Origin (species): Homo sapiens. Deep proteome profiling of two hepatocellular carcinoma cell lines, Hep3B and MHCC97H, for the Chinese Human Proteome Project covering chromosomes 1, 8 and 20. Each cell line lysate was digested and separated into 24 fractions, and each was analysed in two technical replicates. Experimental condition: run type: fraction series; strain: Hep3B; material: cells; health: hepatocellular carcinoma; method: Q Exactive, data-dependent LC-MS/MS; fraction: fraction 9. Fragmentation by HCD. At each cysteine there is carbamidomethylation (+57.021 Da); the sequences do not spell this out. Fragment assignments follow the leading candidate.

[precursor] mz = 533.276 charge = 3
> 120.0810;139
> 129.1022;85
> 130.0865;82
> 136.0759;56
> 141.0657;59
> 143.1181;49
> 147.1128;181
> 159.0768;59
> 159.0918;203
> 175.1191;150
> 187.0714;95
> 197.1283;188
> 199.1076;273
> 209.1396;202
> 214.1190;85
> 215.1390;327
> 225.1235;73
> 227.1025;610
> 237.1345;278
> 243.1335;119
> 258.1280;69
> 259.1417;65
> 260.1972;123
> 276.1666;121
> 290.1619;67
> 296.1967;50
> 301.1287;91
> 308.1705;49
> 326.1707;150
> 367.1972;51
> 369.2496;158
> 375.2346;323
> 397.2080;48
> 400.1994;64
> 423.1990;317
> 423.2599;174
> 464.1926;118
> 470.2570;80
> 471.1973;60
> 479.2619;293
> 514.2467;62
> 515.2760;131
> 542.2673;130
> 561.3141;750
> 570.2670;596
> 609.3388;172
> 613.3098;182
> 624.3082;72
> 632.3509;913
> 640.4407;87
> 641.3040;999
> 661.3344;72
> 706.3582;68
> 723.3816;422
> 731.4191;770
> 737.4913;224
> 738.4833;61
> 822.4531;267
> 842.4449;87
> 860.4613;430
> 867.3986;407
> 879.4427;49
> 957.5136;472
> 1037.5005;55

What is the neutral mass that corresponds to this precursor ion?
1596.806 Da; that is (m/z − 1.00728) times 3.

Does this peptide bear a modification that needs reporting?
The answer is no.

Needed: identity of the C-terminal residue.
The residue is arginine (R).

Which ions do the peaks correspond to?
175.1191 y1; 276.1666 y2; 375.2346 y3; 561.3141 y4; 632.3509 y5; 731.4191 y6; 860.4613 y7; 957.5136 y8; 479.2619 y8^2; 237.1345 b2; 308.1705 b3; 423.1990 b4; 570.2670 b5; 641.3040 b6; 867.3986 b8; 1037.5005 b10; 259.1417 y2-NH3; 842.4449 y7-H2O; 470.2570 y8-H2O^2; 290.1619 b3-H2O; 209.1396 a2; 613.3098 a6; 159.0768 internal AD-CO; 187.0714 internal AD; 199.1076 internal PE-CO; 227.1025 internal PE; 326.1707 internal PEV; 397.2080 internal APEV; 120.0810 imm. F; 159.0918 imm. W

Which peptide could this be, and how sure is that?
1) HVADFAPEVAWVTR [0.99]

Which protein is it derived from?
Bifunctional glutamate/proline--tRNA ligase (EPRS1, P07814), residues 1093 to 1106.